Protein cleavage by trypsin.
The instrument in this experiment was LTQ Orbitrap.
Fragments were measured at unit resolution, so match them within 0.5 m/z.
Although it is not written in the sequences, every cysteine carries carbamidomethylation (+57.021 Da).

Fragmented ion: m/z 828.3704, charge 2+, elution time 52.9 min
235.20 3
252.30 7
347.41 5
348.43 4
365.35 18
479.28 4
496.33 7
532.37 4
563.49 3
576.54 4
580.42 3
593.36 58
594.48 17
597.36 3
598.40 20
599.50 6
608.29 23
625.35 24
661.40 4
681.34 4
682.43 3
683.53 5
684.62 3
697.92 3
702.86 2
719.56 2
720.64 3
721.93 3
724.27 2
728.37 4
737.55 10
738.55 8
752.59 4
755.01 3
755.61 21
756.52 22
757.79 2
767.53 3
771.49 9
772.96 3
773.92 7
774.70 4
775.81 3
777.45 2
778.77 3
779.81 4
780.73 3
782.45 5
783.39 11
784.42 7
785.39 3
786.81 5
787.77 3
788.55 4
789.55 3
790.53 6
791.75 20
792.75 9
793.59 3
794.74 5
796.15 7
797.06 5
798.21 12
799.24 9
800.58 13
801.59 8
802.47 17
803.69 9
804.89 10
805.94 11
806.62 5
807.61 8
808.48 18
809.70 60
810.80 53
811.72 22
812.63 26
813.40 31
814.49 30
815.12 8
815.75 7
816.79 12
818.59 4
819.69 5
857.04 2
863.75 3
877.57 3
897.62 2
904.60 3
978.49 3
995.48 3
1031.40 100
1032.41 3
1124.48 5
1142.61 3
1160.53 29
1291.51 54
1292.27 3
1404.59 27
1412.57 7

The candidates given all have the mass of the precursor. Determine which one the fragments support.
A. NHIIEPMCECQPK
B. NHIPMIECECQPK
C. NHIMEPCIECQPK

C = NHIMEPCIECQPK. Matched fragment ions of the b and y series: 12 for A, 14 for B and 19 for C.

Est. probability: 99%
What each peak is: b2-NH3+ at 235.20, b3+ at 365.35, b4-NH3+ at 479.28, b4+ at 496.33, y4+ at 532.37, a5+ at 597.36, b5-NH3+ at 608.29, b5+ at 625.35, y5+ at 661.40, y11++ at 702.86, y12++ at 771.49, b8-NH3+ at 978.49, b8+ at 995.48, y8+ at 1031.40, y8+ M+1 at 1032.41, b9+ at 1124.48, y9+ at 1160.53, y10+ at 1291.51, y11+ at 1404.59, b11+ at 1412.57